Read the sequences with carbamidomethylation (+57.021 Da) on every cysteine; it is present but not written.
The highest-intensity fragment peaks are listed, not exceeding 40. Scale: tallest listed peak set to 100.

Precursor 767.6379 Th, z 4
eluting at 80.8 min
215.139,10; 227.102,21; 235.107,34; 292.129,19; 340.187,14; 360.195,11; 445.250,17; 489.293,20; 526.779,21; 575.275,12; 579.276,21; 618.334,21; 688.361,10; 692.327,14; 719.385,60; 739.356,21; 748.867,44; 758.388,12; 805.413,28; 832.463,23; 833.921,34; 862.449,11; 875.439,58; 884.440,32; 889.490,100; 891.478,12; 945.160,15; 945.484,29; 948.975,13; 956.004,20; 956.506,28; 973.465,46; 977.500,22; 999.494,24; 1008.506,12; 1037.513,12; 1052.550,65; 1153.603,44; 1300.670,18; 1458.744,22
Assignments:
* 489.293 = y3 +WKR
* 618.334 = y4 +E
* 719.385 = y5 +T
* 360.195 = y5^2+
* 832.463 = y6 +L
* 889.490 = y7 +G
* 445.250 = y7^2+
* 1052.550 = y8 +Y
* 526.779 = y8^2+
* 1153.603 = y9 +T
* 1300.670 = y10 +F
* 1458.744 = y12 +GT
* 956.004 = y16^2+
* 945.160 = y25^3+
* 235.107 = b2 +YA
* 292.129 = b3 +G
* 739.356 = b7
* 973.465 = b9 +PH
* 579.276 = b11^2+ +PS
* 692.327 = b13^2+ +PE
* 748.867 = b14^2+ +L
* 805.413 = b15^2+ +L
* 833.921 = b16^2+ +G
* 884.440 = b17^2+ +T
* 1008.506 = b19^2+ +FT
* 875.439 = b17-H2O^2+
* 948.975 = b18-H2O^2+
* 999.494 = b19-H2O^2+
* 215.139 = int LT
* 227.102 = int PE
* 340.187 = int PEL
* 956.506 = y16^2+ iso1
Sequences that fit:
* YAGAYGRPHPSPELLGTFTYGLTEWKR	99%
Modifications: none
Matched intensity: 89%
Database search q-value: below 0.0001
From protein: N-acetyl-gamma-glutamyl-phosphate reductase (argC, Q1D259)
Position in protein: 122-148
Organism: Myxococcus xanthus
Measured neutral mass: 3066.522 Da

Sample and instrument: Organism of origin: Myxococcus xanthus DK 1622. Digestion: trypsin. The instrument was Q Exactive.